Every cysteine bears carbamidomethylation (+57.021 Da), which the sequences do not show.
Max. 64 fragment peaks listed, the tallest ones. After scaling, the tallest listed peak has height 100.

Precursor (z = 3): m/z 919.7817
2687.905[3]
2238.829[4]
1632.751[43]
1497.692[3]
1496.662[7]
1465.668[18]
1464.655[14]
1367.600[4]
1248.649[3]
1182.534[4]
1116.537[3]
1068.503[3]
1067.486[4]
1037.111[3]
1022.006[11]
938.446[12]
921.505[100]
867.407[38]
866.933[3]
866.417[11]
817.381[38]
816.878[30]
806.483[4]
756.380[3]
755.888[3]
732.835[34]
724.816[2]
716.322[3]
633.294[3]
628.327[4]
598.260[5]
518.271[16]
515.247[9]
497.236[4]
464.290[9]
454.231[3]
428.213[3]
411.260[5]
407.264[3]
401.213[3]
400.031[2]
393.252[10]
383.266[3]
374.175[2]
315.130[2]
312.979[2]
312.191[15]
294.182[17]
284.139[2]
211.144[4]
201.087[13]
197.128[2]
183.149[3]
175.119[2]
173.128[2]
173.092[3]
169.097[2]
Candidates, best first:
* AELGGASEPLTVPAPWNEAPHDAQGSR (confidence 95%)
Chemical formula: C119H181N35O41
Error: +2.8 ppm
Bonds covered: 13 of 26
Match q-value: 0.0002
Protein match: Uncharacterized protein (B9G79_14020, A0A1Z3NAV8)
Residues: 400-426
Observed mass: 2756.323 Da
Labelled peaks:
175.12: y1
518.27: y5
633.29: y6
867.41: y8
938.45: y9
1067.49: y10
1367.60: y12
1464.66: y13
732.84: y13 2+
1632.75: y15
816.88: y15 2+
866.42: y16 2+
1022.01: y19 2+
201.09: b2
428.21: b5
173.09: a2
169.10: internal PA
183.15: internal PL-CO
197.13: internal VP
211.14: internal PL
284.14: internal PW
294.18: internal PLT-H2O
312.19: internal PLT
315.13: internal NEA
411.26: internal PLTV
598.26: internal PWNEA
817.38: y15 2+ isotope
1465.67: y13 isotope

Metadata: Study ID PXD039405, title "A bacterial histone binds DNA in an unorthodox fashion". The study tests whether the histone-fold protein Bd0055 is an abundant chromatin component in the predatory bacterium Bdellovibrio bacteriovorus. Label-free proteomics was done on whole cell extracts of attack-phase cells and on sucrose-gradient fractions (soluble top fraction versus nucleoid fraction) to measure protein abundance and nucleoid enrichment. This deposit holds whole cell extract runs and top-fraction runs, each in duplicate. Sample details: organism: Bdellovibrio bacteriovorus; material: cells; extract: whole cell extract; method: Q Exactive, HCD, 120 min gradient. Protein cleavage by trypsin. MS2 fragmentation method: HCD.